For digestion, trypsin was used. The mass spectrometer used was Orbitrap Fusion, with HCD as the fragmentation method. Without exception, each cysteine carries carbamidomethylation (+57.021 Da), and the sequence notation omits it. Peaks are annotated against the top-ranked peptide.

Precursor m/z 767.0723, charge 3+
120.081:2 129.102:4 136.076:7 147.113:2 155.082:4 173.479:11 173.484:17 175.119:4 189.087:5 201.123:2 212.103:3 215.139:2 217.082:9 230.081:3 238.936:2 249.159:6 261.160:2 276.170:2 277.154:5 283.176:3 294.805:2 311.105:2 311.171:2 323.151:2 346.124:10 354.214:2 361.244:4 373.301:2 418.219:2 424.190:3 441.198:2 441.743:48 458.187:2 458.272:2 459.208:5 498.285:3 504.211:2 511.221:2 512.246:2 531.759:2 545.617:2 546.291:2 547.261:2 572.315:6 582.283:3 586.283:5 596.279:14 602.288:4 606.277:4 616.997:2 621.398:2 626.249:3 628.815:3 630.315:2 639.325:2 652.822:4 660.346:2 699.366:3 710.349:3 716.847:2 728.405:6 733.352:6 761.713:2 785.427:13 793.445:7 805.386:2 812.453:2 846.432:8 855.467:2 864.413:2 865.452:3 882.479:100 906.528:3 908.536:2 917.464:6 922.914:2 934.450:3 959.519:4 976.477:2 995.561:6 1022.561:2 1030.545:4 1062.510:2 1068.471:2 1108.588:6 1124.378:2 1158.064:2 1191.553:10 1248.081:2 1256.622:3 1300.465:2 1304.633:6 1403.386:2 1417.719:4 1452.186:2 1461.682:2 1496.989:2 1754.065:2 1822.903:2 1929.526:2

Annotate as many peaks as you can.
175.119 (y1 +R) | 458.272 (y4 +SPV) | 572.315 (y5 +N) | 728.405 (y7 +GV) | 785.427 (y8 +G) | 882.479 (y9 +P) | 441.743 (y9++) | 995.561 (y10 +L) | 498.285 (y10++) | 217.082 (b2 +SE) | 346.124 (b3 +E) | 459.208 (b4 +I) | 606.277 (b5 +F) | 934.450 (b8 +KEA) | 1062.510 (b9 +Q) | 531.759 (b9++) | 1191.553 (b10 +E) | 596.279 (b10++) | 1304.633 (b11 +L) | 652.822 (b11++) | 1417.719 (b12 +L) | 354.214 (y3-NH3) | 865.452 (y9-NH3) | 441.198 (b4-H2O) | 189.087 (a2) | 155.082 (internal-PG) | 212.103 (internal-PGG) | 261.160 (internal-IF) | 276.170 (internal-FK) | 311.171 (internal-PGGV) | 458.187 (internal-EAQE) | 512.246 (internal-PGGVNS) | 120.081 (Imm-F)

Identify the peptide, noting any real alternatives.
SEEIFKEAQELLPGGVNSPVR (very strong, 99%)

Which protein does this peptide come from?
Glutamate-1-semialdehyde 2,1-aminomutase, chloroplastic (GSA, Q39566), residues 42 to 62.